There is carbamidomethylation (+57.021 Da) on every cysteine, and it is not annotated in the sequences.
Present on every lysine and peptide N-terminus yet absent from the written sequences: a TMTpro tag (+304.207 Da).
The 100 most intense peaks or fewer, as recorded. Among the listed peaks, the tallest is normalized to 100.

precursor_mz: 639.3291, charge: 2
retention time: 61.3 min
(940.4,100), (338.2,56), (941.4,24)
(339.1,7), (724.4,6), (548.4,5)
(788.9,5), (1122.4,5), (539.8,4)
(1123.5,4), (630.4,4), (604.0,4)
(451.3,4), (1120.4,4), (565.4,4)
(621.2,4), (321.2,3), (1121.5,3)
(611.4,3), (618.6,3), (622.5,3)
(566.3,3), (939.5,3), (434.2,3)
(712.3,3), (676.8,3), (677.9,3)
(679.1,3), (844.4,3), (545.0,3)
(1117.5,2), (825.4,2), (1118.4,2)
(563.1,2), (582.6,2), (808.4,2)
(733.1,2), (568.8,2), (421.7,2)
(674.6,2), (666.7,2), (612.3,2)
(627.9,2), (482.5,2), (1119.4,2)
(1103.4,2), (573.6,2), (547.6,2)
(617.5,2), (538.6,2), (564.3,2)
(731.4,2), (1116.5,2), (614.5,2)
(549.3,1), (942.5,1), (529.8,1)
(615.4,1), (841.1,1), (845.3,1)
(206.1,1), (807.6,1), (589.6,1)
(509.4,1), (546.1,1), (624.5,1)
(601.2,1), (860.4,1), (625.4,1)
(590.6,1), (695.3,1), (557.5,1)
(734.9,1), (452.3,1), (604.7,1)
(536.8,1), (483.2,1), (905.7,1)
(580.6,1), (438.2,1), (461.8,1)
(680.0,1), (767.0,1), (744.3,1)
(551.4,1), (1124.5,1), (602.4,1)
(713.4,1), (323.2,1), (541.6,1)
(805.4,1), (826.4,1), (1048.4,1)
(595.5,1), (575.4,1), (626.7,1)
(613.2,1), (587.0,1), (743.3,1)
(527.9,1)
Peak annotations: y2 +YR 338.2, y6 844.4, b1 +E 434.2, b2 +M 565.4, b3 +F 712.3, b4 +L 825.4, b5 +D 940.4, y2-NH3 321.2, precursor-H2O 2+ 630.4, b3 13C 713.4, y6 13C 845.3, b5 13C 941.4
Candidate: EMFLDYR [0.95]
Modifications: only the fixed ones | Theoretical neutral mass: 1276.6446 Da | Precursor error: -0.8 ppm | Bonds covered: 5 of 6 | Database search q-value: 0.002 | Protein match: ADP-ribosylation factor-like protein 2-binding protein (ARL2BP, Q9Y2Y0) | Organism: Homo sapiens | Observed mass: 1276.644 Da

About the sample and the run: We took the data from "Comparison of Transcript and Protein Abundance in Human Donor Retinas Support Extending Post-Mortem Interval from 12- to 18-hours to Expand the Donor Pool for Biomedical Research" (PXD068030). The sample was obtained from Homo sapiens. Sample details: material: retina (macular punch inferior to fovea); mixed in multiplex: post-mortem interval 12 h and 18 h, 7 donors; fraction: high pH fraction 22% acetonitrile. Proteins were digested with trypsin. Measured on Orbitrap Eclipse (CID). Fragment masses are of low resolution, good to about 0.5 m/z.